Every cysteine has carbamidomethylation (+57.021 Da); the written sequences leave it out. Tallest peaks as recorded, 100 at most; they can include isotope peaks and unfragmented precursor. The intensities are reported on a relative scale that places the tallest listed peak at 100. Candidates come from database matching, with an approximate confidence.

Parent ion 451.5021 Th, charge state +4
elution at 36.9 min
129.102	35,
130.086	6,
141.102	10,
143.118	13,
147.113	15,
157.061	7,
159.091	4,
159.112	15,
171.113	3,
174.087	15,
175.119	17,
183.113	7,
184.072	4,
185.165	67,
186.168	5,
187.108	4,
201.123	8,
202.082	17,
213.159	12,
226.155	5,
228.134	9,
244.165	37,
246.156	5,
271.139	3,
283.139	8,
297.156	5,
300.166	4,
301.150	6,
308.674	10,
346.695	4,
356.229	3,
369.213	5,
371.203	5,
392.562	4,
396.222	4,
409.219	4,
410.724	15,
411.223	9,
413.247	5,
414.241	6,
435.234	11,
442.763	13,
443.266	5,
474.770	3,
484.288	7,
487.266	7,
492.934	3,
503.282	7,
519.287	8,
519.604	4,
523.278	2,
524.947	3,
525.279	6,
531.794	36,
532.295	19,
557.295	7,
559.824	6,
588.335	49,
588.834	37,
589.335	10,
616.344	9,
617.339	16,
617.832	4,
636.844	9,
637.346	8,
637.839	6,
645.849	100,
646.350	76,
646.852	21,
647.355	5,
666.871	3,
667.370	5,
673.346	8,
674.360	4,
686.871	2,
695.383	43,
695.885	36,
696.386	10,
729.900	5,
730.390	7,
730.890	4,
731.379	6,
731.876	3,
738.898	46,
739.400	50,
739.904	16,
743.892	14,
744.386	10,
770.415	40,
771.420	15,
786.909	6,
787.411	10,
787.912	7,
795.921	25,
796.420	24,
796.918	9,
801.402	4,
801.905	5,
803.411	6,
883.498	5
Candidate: VINSVDIK(+114.04)QTRPYR (very high, 99%)
PTMs: a diglycine remnant of ubiquitin on K8
Molecular formula: C78H131N25O24
Error: -0.3 ppm
Matched intensity: 69%
Bond coverage: 10 of 13
Taxon: Mus musculus
Residues the ladder does not order: V1-I2, T10-R11, P12-Y13
Explained peaks: 159.112: internal-SV-CO, 174.087: internal-NS-CO, 175.119: y1, 184.072: internal-NS-H2O, 185.165: a2, 186.168: a2 13C, 187.108: internal-SV, 202.082: internal-NS, 213.159: b2, 228.134: internal-IN, 283.139: internal-NSV-H2O, 301.150: internal-NSV, 346.695: y5^2+, 356.229: internal-IK(+114.04), 371.203: internal-K(+114.04)Q, 392.562: y8^3+, 396.222: b4-H2O, 410.724: y6^2+, 411.223: y6^2+ 13C, 435.234: y3, 484.288: internal-IK(+114.04)Q, 492.934: y11^3+, 523.278: y7-NH3^2+, 531.794: y7^2+, 532.295: y7^2+ 13C, 588.335: y8^2+, 588.834: y8^2+ 13C, 589.335: y8^2+ 13C2, 636.844: y9-H2O^2+, 637.346: y9-H2O^2+ 13C, 645.849: y9^2+, 646.350: y9^2+ 13C, 646.852: y9^2+ 13C2, 647.355: y9^2+ 13C3, 686.871: y10-NH3^2+, 695.383: y10^2+, 695.885: y10^2+ 13C, 696.386: y10^2+ 13C2, 729.900: y11-H2O^2+, 730.390: y11-NH3^2+, 730.890: y11-NH3^2+ 13C, 738.898: y11^2+, 739.400: y11^2+ 13C, 739.904: y11^2+ 13C2, 786.909: y12-H2O^2+, 787.411: y12-NH3^2+, 787.912: y12-NH3^2+ 13C, 795.921: y12^2+, 796.420: y12^2+ 13C, 796.918: y12^2+ 13C2, 803.411: y6-NH3

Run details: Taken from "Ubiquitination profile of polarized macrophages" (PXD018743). The specimen is from Mus musculus. Sample conditions: material: macrophages; treatment: lipopolysaccharide; extract: K-ε-GG ubiquitin remnant peptide enrichment. Protease for the digest: trypsin. Note that the data were acquired on Q Exactive with HCD fragmentation.